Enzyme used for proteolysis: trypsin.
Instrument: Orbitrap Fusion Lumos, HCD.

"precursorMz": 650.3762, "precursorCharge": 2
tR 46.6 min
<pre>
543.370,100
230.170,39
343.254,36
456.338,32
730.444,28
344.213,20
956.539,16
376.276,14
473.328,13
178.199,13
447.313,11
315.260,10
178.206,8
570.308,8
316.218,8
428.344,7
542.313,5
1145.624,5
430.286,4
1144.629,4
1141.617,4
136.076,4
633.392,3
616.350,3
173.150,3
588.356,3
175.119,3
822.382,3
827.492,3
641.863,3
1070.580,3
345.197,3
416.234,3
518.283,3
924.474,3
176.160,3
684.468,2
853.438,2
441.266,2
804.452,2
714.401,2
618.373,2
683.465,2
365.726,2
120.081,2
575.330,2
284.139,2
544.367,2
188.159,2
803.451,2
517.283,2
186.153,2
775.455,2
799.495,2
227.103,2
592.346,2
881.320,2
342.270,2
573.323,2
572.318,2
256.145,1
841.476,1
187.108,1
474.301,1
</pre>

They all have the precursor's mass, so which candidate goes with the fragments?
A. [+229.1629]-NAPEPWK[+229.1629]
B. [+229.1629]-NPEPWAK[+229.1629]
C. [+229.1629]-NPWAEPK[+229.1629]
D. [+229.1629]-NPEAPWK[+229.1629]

Select B ([+229.1629]-NPEPWAK[+229.1629]). Matched b and y ions per candidate: 4 for A, 11 for B, 6 for C and 8 for D.

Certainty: 99%
Annotated peaks: 376.276 [y_1] | 447.313 [y_2] | 633.392 [y_3] | 730.444 [y_4] | 365.726 [y_4^2] | 956.539 [y_6] | 344.213 [b_1] | 441.266 [b_2] | 570.308 [b_3] | 853.438 [b_5] | 924.474 [b_6] | 430.286 [y_2-NH3] | 841.476 [y_5-H2O] | 316.218 [a_1] | 542.313 [a_3] | 641.863 [precursor-NH3^2] | 230.170 [whole tag]